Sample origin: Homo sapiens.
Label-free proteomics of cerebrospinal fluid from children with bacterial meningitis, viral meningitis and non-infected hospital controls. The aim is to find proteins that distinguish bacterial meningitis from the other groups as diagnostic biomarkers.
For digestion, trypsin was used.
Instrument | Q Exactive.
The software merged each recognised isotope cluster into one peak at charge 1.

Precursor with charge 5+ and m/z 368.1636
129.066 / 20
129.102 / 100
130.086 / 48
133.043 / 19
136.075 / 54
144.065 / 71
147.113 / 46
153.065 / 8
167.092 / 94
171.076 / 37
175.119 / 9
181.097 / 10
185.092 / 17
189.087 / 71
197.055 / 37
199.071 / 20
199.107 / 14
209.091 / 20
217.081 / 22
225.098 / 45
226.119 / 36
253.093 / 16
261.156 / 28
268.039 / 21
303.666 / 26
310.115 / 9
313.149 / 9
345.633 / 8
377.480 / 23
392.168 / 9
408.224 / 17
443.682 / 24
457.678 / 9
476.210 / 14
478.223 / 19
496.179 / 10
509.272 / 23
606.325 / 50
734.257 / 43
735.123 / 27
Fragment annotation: 129.102: y(1)-H2O | 130.086: y(1)-NH3 | 147.113: y(1) | 189.087: a(2) | 199.071: b(2)-H2O | 217.081: b(2) | 261.156: y(2) | 303.666: y(5)^2 | 408.224: y(3) | 496.179: internal HDQD | 509.272: y(4) | 606.325: y(5)
Match: TDTSHHDQDH[+57.0215]PTFNK
Reliability: 0.20
Close rivals: TDTSH[+57.0215]HDQDHPTFNK (confidence 0.20); TDTSHH[+57.0215]DQDHPTFNK (confidence 0.20); something unlisted (confidence 0.40)
Same sequence; the site is what is uncertain.